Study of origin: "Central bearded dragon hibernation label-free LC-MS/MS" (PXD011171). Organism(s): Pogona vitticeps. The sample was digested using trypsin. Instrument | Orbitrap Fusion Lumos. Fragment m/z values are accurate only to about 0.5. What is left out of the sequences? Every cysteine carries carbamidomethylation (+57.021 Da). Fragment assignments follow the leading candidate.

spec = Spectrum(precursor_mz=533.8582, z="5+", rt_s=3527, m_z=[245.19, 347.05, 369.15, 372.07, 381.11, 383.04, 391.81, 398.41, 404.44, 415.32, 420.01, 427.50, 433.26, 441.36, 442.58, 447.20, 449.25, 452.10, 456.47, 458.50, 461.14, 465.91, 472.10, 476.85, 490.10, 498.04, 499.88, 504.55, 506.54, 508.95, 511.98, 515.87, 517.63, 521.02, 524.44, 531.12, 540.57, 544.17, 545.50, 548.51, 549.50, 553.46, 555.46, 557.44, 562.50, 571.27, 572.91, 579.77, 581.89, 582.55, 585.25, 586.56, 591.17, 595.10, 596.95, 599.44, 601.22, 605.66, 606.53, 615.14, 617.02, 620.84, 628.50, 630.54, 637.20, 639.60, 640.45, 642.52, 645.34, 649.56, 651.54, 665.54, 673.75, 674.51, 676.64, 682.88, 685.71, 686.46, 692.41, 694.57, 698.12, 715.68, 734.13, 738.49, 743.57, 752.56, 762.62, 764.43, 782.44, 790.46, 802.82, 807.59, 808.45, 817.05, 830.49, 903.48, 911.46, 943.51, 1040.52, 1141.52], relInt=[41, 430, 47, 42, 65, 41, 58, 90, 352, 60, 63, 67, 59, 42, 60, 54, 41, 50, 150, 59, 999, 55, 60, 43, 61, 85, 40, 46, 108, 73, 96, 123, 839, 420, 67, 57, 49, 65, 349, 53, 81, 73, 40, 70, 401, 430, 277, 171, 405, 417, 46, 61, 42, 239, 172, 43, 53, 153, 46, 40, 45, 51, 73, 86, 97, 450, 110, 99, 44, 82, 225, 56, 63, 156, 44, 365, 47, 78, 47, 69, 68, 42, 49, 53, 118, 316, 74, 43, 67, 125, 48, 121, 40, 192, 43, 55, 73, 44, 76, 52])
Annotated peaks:
| m/z | ion |
|---|---|
| 545.50 | y4 |
| 692.41 | y5 +F |
| 347.05 | y5++ |
| 807.59 | y6 +D |
| 404.44 | y6++ |
| 517.63 | y8++ +LI |
| 581.89 | y9++ +E |
| 639.60 | y10++ +D |
| 682.88 | y11++ +S |
| 544.17 | b5 |
| 782.44 | b7 +HT |
| 911.46 | b8 +E |
| 456.47 | b8++ |
| 1040.52 | b9 +E |
| 521.02 | b9++ |
| 1141.52 | b10 +T |
| 571.27 | b10++ |
| 651.54 | b11++ +C |
| 752.56 | b13++ +SD |
| 817.05 | b14++ +E |
| 790.46 | y6-NH3 |
| 642.52 | b11-H2O++ |
| 743.57 | b13-H2O++ |
| 808.45 | y6 isotope |
Possible identities:
- VNSRSHTEETCSDELIDFLRTR (high)
Chemical formula: C109H177N35O41S
Calculated mass: 2664.2562 Da
Error: -0.6 ppm
Cleavages seen: 12 of 21
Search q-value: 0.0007
Protein's organism: Pogona vitticeps
Observed mass: 2664.255 Da